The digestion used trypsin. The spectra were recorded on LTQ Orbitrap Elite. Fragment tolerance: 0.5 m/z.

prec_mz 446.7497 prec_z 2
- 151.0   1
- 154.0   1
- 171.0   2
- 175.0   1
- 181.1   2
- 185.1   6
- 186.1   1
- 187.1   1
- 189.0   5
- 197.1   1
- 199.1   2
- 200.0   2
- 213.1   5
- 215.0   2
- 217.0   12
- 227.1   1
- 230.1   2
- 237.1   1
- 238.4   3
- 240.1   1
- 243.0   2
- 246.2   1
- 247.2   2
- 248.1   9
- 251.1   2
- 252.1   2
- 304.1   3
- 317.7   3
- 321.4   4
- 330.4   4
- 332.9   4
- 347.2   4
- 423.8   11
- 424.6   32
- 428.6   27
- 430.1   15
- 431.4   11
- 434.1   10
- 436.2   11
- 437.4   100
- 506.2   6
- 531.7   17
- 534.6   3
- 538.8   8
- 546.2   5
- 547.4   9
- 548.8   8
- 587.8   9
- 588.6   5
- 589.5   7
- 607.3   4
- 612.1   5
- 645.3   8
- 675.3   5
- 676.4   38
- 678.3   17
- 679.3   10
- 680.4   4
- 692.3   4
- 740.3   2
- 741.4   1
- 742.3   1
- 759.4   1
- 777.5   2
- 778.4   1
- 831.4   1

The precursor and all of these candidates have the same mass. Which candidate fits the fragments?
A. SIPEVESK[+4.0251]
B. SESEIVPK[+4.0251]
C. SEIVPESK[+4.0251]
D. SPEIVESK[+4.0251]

Choose B, SESEIVPK[+4.0251].

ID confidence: 98%
Peak identities: y2 248.1, y3 347.2, y6 676.4, b2 217.0, b3 304.1, b5 546.2, b6 645.3, y2-H2O 230.1, a2 189.0, prec-H2O^2 437.4